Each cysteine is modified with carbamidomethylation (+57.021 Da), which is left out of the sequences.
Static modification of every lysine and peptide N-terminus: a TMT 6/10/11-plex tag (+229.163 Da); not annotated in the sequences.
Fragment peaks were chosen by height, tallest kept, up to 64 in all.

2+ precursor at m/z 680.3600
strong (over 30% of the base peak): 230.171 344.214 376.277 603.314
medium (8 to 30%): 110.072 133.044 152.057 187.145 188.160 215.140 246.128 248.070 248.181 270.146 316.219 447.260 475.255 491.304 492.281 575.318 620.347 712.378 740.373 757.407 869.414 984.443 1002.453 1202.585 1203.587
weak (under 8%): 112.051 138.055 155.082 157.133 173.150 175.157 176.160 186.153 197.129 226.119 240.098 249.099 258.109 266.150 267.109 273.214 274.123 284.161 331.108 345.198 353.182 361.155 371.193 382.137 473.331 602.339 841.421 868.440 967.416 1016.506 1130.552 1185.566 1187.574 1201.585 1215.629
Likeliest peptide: NMQHQ(+0.98)N(+0.98)K [firm]
Formula: C51[13C]8H96N14[15N]2O18S
Theoretical neutral mass: 1358.7018 Da
Matched intensity: 61%
Bond coverage: 6 of 6
From protein: Transmembrane and coiled-coil domain-containing protein 3 (Tmco3, Q8BH01)
Residues: 169-175
Peak annotations:
110.072 → immonium H
230.171 → cleaved tag
267.109 → int. HQ(+0.98)
316.219 → a1
344.214 → b1
376.277 → y1
382.137 → int. HQ(+0.98)N(+0.98)
447.260 → a2
475.255 → b2
491.304 → y2
575.318 → a3
602.339 → y3-18
603.314 → b3
620.347 → y3
712.378 → a4
740.373 → b4
757.407 → y4
841.421 → a5
868.440 → y5-17
869.414 → b5
967.416 → b6-17
984.443 → b6
1016.506 → y6

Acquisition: The sample derives from Mus musculus. Sample details: strain: C57BL/6J; material: pancreatic islets.